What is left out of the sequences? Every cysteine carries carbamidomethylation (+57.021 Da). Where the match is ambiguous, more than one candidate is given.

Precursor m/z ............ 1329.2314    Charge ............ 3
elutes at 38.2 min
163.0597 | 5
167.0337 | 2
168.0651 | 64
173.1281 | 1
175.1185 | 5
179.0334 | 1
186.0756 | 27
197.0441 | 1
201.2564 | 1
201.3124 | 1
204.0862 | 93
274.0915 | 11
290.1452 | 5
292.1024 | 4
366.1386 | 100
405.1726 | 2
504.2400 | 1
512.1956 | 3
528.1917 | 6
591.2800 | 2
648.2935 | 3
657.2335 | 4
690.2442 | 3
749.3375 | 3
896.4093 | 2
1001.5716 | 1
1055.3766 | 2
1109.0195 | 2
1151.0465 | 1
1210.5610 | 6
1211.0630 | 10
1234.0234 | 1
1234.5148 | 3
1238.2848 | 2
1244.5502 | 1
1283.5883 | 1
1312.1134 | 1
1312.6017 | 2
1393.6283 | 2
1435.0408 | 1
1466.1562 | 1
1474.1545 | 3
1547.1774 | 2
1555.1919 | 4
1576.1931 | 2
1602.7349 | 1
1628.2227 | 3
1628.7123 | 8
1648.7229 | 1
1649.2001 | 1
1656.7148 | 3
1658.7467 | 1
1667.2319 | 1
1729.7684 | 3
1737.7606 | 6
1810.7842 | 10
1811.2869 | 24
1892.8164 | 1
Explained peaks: 175.1185: y1, 290.1452: y2, 405.1726: y3, 504.2400: y4, 648.2935: y6, 749.3375: y7, 896.4093: y8, 1244.5502: y11, 173.1281: a2, 168.0651: ox HexNAc-2H2O, 186.0756: ox HexNAc-H2O, 204.0862: ox HexNAc, 366.1386: ox HexHexNAc, 512.1956: ox HexHexNAcFuc, 528.1917: ox Hex2HexNAc, 1109.0195: Y0 2+, 1210.5610: Y1 2+, 1283.5883: Y1+Fuc 2+, 1474.1545: Y4 2+, 1555.1919: Y5 2+, 1211.0630: Y1 2+ 13C
Suggested sequence: SLGSGGSVSQLFSNFTGSVDDR, glycosylated (about 1769 Da of glycan, composition uncertain) [very likely, 90%]

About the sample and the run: Enzyme: trypsin. Ions fragmented via HCD.